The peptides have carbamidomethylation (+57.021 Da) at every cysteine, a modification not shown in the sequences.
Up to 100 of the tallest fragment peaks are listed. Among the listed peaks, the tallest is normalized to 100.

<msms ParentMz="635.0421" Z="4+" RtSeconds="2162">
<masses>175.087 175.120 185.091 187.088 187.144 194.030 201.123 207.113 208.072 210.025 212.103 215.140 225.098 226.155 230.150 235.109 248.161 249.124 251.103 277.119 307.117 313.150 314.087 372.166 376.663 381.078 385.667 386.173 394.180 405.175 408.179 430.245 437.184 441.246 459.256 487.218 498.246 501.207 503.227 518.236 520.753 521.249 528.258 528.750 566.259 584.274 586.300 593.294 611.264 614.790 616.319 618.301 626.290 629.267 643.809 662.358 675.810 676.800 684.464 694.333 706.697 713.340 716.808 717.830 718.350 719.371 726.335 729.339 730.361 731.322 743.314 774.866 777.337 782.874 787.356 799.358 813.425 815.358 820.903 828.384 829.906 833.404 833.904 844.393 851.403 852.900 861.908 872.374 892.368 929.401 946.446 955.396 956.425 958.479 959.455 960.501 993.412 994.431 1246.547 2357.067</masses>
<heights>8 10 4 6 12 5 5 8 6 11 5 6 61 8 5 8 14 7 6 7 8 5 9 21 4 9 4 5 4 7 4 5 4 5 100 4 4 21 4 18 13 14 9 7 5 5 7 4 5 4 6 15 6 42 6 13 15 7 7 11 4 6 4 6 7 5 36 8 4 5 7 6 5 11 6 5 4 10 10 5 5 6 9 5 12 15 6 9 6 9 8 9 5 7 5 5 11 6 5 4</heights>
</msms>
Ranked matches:
1. SHFEQWGTLTDCVVM(ox)RDPNTK (confidence 99%)
Theoretical neutral mass: 2536.1475 Da | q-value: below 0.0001
Interpreted peaks: y2 248.161; y4 459.256; y10 2+ 618.301; y11 2+ 675.810; y12 2+ 726.335; y13 2+ 782.874; y14 2+ 833.404; y15 2+ 861.908; b2 225.098; b3 372.166; b4 501.207; b5 629.267; b6 815.358; b6 2+ 408.179; b7 872.374; b8 2+ 487.218; y2-H2O 230.150; y4-H2O 441.246; y7-CH4SO 813.425; y8-H2O 958.479; y8-NH3 959.455; y10-CH4SO 2+ 586.300; y11-CH4SO 2+ 643.809; y12-CH4SO 2+ 694.333; y12-NH3 2+ 717.830; y15-H2O 2+ 852.900; y16-NH3 2+ 946.446; b5-H2O 611.264; b8-H2O 955.396; a6 787.356; internal-TL-CO 187.144; internal-PN 212.103; internal-TL 215.140; internal-FE-CO 249.124; internal-FE 277.119; internal-PNT 313.150; internal-FEQ 405.175; internal-VM(ox)RD 518.236; y14 2+ 13C 833.904

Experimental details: This sample is of Homo sapiens origin. Peptides were produced with trypsin as the protease.